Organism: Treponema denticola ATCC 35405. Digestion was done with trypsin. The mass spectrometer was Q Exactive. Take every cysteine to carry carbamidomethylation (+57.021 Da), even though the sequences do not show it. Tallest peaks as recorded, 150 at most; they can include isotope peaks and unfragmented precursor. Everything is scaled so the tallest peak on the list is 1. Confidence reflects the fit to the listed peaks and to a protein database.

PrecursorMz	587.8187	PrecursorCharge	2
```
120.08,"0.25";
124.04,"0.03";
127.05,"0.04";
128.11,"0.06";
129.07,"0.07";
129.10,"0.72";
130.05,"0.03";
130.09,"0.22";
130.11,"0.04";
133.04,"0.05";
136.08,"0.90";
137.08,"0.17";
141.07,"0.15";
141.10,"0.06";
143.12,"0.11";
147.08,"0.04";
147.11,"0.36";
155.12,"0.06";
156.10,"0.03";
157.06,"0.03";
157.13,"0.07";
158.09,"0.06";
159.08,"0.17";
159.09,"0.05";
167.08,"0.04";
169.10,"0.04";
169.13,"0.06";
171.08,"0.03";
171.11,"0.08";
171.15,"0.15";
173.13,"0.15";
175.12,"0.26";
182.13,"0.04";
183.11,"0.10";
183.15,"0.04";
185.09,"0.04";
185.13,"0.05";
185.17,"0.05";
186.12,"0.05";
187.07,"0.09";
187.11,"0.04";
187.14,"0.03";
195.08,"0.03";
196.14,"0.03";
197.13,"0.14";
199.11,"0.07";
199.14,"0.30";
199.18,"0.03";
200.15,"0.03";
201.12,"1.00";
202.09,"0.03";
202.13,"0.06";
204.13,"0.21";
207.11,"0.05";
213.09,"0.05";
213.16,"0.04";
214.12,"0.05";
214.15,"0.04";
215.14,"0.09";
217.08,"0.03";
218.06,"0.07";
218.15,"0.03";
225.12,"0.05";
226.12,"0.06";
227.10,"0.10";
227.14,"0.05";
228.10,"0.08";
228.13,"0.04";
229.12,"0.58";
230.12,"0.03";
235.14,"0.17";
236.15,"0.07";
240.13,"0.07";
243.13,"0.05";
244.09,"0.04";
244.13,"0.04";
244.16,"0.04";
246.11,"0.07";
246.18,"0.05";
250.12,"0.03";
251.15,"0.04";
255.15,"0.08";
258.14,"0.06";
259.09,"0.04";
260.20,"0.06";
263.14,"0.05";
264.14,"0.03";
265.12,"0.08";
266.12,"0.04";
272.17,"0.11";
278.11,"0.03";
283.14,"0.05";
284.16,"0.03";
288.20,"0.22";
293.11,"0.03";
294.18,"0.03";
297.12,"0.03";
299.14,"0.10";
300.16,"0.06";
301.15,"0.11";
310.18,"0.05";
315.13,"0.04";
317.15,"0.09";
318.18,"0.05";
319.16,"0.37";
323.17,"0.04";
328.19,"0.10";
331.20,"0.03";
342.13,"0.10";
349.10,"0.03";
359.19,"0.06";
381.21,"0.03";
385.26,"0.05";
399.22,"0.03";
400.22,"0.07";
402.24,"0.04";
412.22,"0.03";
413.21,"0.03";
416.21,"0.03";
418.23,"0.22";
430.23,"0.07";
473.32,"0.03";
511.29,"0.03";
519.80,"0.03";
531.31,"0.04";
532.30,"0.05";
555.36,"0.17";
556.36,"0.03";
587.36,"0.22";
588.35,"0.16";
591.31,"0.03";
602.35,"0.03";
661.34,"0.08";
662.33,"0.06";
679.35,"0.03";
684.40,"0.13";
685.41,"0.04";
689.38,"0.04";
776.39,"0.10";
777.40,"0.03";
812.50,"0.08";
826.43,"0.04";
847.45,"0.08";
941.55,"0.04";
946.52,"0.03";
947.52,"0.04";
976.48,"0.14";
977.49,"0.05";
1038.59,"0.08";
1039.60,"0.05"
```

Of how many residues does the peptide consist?
The peptide is 12 residues long.

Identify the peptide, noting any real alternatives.
- DLVASSAIVN[+0.9840]GK	99%

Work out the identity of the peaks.
m/z 129.10: y1-18
m/z 130.09: y1-17
m/z 130.11: y1-18 isotope
m/z 147.11: y1
m/z 186.12: y2-18
m/z 187.11: y2-17
m/z 201.12: a2
m/z 202.13: a2 isotope
m/z 204.13: y2
m/z 228.10: internal ASS-18
m/z 229.12: b2
m/z 230.12: b2 isotope
m/z 240.13: internal VAS-18
m/z 246.11: internal ASS
m/z 258.14: internal VAS
m/z 301.15: y3-18
m/z 310.18: b3-18
m/z 317.15: internal ASSA
m/z 319.16: y3
m/z 328.19: b3
m/z 359.19: internal SSAI
m/z 381.21: b4-18
m/z 399.22: b4
m/z 400.22: y4-18
m/z 418.23: y4
m/z 531.31: y5
m/z 602.35: y6
m/z 689.38: y7
m/z 847.45: y9
m/z 946.52: y10
m/z 947.52: y10 isotope